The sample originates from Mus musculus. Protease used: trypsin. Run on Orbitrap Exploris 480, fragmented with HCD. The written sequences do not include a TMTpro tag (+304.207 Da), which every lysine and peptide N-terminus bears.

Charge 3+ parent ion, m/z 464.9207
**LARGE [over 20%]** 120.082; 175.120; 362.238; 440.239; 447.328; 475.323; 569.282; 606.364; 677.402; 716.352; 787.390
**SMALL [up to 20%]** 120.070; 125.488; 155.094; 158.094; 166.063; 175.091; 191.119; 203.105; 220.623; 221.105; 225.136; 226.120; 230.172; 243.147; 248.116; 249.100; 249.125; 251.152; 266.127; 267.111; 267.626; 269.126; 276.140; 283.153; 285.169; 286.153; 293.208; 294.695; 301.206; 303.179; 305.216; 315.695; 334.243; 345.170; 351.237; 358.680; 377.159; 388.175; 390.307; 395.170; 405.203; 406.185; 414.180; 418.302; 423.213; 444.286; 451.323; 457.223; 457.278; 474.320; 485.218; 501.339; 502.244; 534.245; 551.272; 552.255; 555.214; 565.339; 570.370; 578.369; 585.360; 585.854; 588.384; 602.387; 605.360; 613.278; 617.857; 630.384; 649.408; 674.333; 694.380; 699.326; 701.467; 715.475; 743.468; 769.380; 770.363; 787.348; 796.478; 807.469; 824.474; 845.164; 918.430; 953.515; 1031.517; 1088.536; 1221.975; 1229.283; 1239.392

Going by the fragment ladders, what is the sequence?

From precursor m/z 464.9207 and charge 3+, the neutral mass comes to 1391.740 Da.

y ions in order from the C-terminus, measured from water plus a proton (19.018):
y1 175.120: +156.102 = R
y2 303.179: +128.059 = Q
y3 440.239: +137.060 = H
y4 569.282: +129.043 = E
y5 716.352: +147.070 = F
y6 787.390: +71.038 = A
y7 918.430: +131.040 = M
y8 1031.517: +113.087 = L/I
From the end of the y ladder to the whole peptide (MH+): 361.23 = G with the terminal +304.21

b ladder, read from the N-terminal end, beginning with a proton (1.007):
b1 362.238: +361.231 = G with the terminal +304.21
b2 475.323: +113.085 = L/I
b3 606.364: +131.041 = M
b4 677.402: +71.038 = A
b5 824.474: +147.072 = F
b6 953.515: +129.041 = E
From the last b ion to the whole peptide (MH+, less water): 421.22 = a gap, left open

The peptide assignment is GLMAFEHQR, for which the calculated mass is 1391.730 Da. Telling L from I takes more than these masses.

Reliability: 99%
Labelled peaks: 120.08 imm F; 158.09 y1-NH3; 175.12 y1; 220.62 y3^2; 249.10 int EH-H2O; 266.13 int HQ; 267.11 int EH; 276.14 y4-H2O^2; 285.17 y2-H2O; 286.15 y2-NH3; 303.18 y2; 305.22 tag ion; 334.24 a1; 358.68 y5^2; 362.24 b1; 377.16 int EHQ-H2O; 395.17 int EHQ; 414.18 int FEH; 423.21 y3-NH3; 440.24 y3; 447.33 a2; 475.32 b2; 485.22 int AFEH; 551.27 y4-H2O; 552.26 y4-NH3; 569.28 y4; 578.37 a3; 606.36 b3; 649.41 a4; 677.40 b4; 699.33 y5-NH3; 716.35 y5; 769.38 y6-H2O; 770.36 y6-NH3; 787.39 y6; 796.48 a5; 824.47 b5; 918.43 y7; 953.52 b6; 1031.52 y8